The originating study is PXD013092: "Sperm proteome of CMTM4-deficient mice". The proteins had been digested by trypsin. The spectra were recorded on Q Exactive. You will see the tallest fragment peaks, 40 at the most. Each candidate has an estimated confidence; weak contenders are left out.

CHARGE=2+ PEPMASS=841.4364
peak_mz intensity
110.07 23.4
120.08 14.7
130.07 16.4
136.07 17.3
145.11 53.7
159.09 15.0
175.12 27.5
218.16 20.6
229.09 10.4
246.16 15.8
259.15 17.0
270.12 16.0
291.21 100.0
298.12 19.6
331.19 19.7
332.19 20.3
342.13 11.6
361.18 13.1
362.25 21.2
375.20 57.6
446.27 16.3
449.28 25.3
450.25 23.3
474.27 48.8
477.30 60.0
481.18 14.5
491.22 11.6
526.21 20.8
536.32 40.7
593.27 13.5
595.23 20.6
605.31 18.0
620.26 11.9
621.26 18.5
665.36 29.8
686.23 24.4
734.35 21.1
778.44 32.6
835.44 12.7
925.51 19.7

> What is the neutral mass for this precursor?
A neutral mass of 1680.858 Da follows from (m/z − 1.00728) × 2.

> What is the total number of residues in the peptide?
Peptide length = 11 residues.

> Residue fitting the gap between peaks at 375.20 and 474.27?
The interval measures 99.07 and matches valine (V), residue mass 99.07.

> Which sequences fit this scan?
(+144.10)-TEVMELTQEWK(+144.10), 99%

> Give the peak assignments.
291.21	y1
477.30	y2
835.44	y5
246.16	b1
375.20	b2
474.27	b3
605.31	b4
734.35	b5
218.16	a1
446.27	a3
159.09	imm(W)
145.11	whole tag

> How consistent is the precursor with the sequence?
Against the calculated m/z of 841.4391, the error is -3.2 ppm.

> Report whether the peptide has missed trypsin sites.
Zero missed sites.